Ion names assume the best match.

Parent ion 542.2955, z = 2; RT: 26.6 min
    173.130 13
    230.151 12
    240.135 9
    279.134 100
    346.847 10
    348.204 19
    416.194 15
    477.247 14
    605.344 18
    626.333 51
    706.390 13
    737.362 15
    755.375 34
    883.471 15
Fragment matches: 279.134 -> y2 +PY, 416.194 -> y3 +H, 626.333 -> y5 +PI, 755.375 -> y6 +E, 883.471 -> y7 +K, 737.362 -> y6-H2O, 173.130 -> a2, 230.151 -> internal TK, 348.204 -> internal PIH, 477.247 -> internal EPIH
Potential peptides:
1) VTKEPIHPY - confident
Mods: none; Chemical formula: C51H78N12O14; Calculated monoisotopic mass: 1082.5760 Da; Precursor error: +0.4 ppm; Bond coverage: 5 of 8; Protein: Titin (Ttn, A2ASS6); Organism: Mus musculus; Peptide ends: one end was not made by the enzyme; Residues whose order the peaks leave open: V1-T2, P5-I6, P8-Y9

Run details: The sample derives from Mus musculus. Laser microdissection of type I and II soleus fiber sarcoplasm; formic acid lysis, reduction/alkylation, tryptic digestion; ~200 ng peptides on UltiMate 3000 nano LC coupled to Q Exactive, label-free DDA; Mascot search, spectral counting. Recorded for this sample: material: soleus muscle fiber sarcoplasm, laser-microdissected; extract: tryptic digest. Digest: trypsin. What were the spectra measured on? Q Exactive.